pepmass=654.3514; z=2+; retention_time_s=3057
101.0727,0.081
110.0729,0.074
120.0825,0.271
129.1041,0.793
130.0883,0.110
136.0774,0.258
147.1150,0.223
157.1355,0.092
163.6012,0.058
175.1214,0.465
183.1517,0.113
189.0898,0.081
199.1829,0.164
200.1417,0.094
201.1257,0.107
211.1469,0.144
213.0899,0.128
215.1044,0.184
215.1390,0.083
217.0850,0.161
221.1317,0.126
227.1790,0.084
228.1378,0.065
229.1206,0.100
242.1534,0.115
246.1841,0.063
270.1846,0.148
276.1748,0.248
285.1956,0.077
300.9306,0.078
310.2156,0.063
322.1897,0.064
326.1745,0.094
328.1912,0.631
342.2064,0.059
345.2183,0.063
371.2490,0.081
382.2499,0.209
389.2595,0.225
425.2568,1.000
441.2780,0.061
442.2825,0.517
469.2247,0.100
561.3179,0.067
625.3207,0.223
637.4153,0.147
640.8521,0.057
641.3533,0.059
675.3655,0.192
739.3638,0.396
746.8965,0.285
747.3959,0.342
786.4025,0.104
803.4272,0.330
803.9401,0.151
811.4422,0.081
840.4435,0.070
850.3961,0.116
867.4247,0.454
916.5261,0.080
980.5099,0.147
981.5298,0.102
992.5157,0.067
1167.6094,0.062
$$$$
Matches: {"VDLLQNGVM(ox)FR": "secure"}
Modifications: oxidation on M9
Calculated mass: 1306.6704 Da
Matched intensity: 33%
Backbone bonds with an ion: 8 of 10
Protein: DNA topoisomerase 1 (topA, A0AAW9K402)
Residues: 394-404
Measured neutral mass: 1306.688 Da
Assignments: 175.12 (y1), 322.19 (y2), 469.22 (y3), 625.32 (y5), 739.36 (y6), 867.42 (y7), 980.51 (y8), 215.10 (b2), 328.19 (b3), 441.28 (b4), 561.32 (y5-CH4SO), 675.37 (y6-CH4SO), 803.43 (y7-CH4SO), 850.40 (y7-NH3), 342.21 (internal DLL), 101.07 (imm(Q)), 120.08 (imm(F))

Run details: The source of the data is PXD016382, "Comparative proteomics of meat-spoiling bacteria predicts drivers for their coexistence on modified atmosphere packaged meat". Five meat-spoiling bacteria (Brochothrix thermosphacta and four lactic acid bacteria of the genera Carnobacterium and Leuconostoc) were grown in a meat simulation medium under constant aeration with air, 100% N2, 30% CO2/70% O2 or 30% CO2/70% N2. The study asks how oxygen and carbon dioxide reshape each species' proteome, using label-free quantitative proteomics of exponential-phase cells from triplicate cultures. The sample: material: bacterial cells; medium: meat simulation medium; time: exponential growth phase. Proteolysis was carried out with trypsin. The peptide ions were fragmented by HCD; the mass spectrometer was Q Exactive HF-X.